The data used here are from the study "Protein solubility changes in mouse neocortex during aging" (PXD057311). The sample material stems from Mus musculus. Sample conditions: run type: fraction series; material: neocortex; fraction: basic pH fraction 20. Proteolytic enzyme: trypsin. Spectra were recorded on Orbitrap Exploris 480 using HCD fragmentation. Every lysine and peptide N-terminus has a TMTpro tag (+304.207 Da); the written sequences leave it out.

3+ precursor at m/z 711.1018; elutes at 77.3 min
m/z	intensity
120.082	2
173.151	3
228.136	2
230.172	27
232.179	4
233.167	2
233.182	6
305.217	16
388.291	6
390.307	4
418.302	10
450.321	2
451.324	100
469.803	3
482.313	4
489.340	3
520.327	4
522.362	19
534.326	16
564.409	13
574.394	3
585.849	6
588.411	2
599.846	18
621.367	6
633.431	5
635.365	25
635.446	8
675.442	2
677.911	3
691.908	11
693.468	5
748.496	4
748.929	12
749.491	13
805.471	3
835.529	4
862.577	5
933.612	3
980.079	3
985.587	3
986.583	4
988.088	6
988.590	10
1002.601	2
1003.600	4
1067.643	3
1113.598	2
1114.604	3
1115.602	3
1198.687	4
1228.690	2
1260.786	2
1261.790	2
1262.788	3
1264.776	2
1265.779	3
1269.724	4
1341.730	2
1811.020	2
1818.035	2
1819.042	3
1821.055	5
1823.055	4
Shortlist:
1. KSNEMAINLAK [high]
Mods: only the fixed ones | Share of listed intensity explained: 57% | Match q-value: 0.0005 | Neutral mass: 2130.284 Da | Order not fixed by the main ion series: K1-N3
Peak assignments: 451.324 (y1) | 635.365 (b6++) | 522.362 (y2) | 599.846 (b5++) | 534.326 (b4++) | 305.217 (whole tag) | 749.491 (y4) | 748.929 (b8++) | 691.908 (b7++) | 635.446 (y3) | 862.577 (y5) | 1198.687 (b5) | 1269.724 (b6) | 933.612 (y6) | 469.803 (b3++) | 805.471 (b9++) | 1067.643 (b4) | 228.136 (internal-IN)